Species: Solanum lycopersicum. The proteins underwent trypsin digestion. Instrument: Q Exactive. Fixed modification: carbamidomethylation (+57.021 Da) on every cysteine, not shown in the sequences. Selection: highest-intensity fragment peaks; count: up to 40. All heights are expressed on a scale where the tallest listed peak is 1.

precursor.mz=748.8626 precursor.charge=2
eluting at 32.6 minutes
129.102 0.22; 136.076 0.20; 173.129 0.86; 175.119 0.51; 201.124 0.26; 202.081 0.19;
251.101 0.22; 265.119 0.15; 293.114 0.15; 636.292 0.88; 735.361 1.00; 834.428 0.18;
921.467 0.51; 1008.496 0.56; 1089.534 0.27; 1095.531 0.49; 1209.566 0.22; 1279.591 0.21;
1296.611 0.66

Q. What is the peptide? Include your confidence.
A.
- SISNSSSVVGSESTR - 99%

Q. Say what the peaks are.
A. y1 175.119, y6 636.292, y7 735.361, y8 834.428, y9 921.467, y10 1008.496, y11 1095.531, y12 1209.566, y13 1296.611, b2 201.124, y13-NH3 1279.591, a2 173.129, internal SN 202.081

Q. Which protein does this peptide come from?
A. Auxin transport protein BIG (A0A3Q7FB52), residues 86 to 100.

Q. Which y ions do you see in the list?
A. y1, y6, y7, y8, y9, y10, y11, y12 and y13.

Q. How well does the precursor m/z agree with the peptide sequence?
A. The mass error is -0.5 ppm, as the calculated m/z is 748.8630.